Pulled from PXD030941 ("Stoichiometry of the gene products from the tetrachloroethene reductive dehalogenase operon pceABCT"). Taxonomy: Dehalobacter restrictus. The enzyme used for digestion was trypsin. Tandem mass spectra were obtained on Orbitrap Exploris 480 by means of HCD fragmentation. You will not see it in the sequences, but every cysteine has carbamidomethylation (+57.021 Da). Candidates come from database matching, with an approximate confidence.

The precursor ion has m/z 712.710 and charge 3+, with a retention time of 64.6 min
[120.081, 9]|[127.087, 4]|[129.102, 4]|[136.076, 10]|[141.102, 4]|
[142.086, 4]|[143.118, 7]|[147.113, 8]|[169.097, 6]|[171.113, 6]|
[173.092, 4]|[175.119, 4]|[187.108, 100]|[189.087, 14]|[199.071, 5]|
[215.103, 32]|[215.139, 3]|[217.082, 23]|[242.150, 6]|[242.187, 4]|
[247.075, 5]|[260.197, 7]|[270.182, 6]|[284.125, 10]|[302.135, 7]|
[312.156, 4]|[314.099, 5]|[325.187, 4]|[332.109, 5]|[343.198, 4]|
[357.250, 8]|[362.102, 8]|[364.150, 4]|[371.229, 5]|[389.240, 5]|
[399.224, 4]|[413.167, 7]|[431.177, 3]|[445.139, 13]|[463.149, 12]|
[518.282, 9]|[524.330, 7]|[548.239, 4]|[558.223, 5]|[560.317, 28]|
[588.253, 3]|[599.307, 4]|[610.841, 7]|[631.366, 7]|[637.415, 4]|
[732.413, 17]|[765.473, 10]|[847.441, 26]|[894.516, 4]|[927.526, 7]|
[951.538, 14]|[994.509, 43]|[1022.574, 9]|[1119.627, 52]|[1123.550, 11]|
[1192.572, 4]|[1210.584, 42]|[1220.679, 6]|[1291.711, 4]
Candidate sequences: {"MDDTIVGLATPAGEGAIHVIR": "99%"}
Molecular formula: C92H154N26O30S
Monoisotopic mass: 2135.1045 Da
Cleavages seen: 13 of 20
Peaks accounted for: y1 at 175.119 | GLA internal at 242.150 | b2 at 247.075 | IVG internal at 270.182 | DDT-H2O internal at 314.099 | DDT internal at 332.109 | GLAT internal at 343.198 | b3 at 362.102 | TIVG internal at 371.229 | b4-H2O at 445.139 | b4 at 463.149 | y4 at 524.330 | b5-H2O at 558.223 | y11 2+ at 560.317 | y12 2+ at 610.841 | y5 at 637.415 | y7 at 765.473 | y8 at 894.516 | y9 at 951.538 | y10 at 1022.574 | y11 at 1119.627 | y12 at 1220.679 | y13 at 1291.711
Probably co-isolated: DVSEFDTLEELK, 2+, precursor 712.84. Ions: y1 at 147.113 | b2 at 215.103 | y2 at 260.197 | b3 at 302.135 | y3 at 389.240 | b4 at 431.177 | y4 at 518.282 | y5 at 631.366 | y6 at 732.413 | y7 at 847.441 | y8 at 994.509 | y9 at 1123.550 | y10 at 1210.584